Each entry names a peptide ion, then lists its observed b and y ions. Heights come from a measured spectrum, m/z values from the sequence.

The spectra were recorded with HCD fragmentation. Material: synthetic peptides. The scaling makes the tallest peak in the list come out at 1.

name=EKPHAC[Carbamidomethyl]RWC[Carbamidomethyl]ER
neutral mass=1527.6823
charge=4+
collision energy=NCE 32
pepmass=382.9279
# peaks
175.119/0.446 = y1;304.162/0.066 = y2;392.171/0.534 = y8+++;403.690/0.049 = y5++;424.522/0.198 = y9+++;
464.192/0.091 = y3;483.705/0.323 = y6++;492.257/0.024 = b4;519.224/1.000 = y7++;587.753/0.638 = y8++;
636.280/0.090 = y9++;650.271/0.118 = y4
$$$$

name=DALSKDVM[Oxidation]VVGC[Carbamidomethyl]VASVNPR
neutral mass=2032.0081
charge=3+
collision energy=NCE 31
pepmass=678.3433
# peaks
175.119/0.046 = y1;187.071/0.107 = b2;272.172/0.101 = y2;300.155/0.076 = b3;371.714/0.013 = y7++;
386.215/0.110 = y3;438.710/0.157 = b8++;451.729/0.015 = y8++;485.283/0.125 = y4;488.244/0.126 = b9++;
537.779/0.065 = b10++;572.315/0.403 = y5;630.309/0.043 = b6;643.352/0.789 = y6;729.378/0.122 = b7;
742.421/0.267 = y7;876.413/0.344 = b8;902.451/1.000 = y8;959.473/0.732 = y9;959.498/0.732 = y18++;
975.482/0.242 = b9;1058.541/0.080 = y10;1074.550/0.066 = b10
$$$$

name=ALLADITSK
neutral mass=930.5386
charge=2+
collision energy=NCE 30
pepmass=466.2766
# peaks
147.113/0.135 = y1;185.128/0.535 = b2;234.145/0.111 = y2;298.213/0.104 = b3;335.193/0.167 = y3;
374.216/0.084 = y7++;448.277/0.107 = y4;563.304/0.221 = y5;634.341/0.653 = y6;747.425/1.000 = y7
$$$$

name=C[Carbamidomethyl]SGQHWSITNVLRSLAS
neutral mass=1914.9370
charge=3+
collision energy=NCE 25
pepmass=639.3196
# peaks
106.050/0.331 = y1;177.087/0.451 = y2;422.164/0.135 = b7++;478.706/0.128 = b8++;480.777/0.085 = y9++;
529.230/0.269 = b9++;533.304/0.271 = y5;570.209/0.104 = b5;586.251/0.390 = b10++;635.785/0.344 = b11++;
646.388/1.000 = y6;745.457/0.394 = y7;770.378/0.116 = b13++;813.894/0.402 = b14++;834.944/0.096 = y15++;
843.320/0.232 = b7;859.500/0.585 = y8;870.436/0.861 = b15++;905.954/0.910 = b16++;956.404/0.273 = b8;
960.547/0.438 = y9
$$$$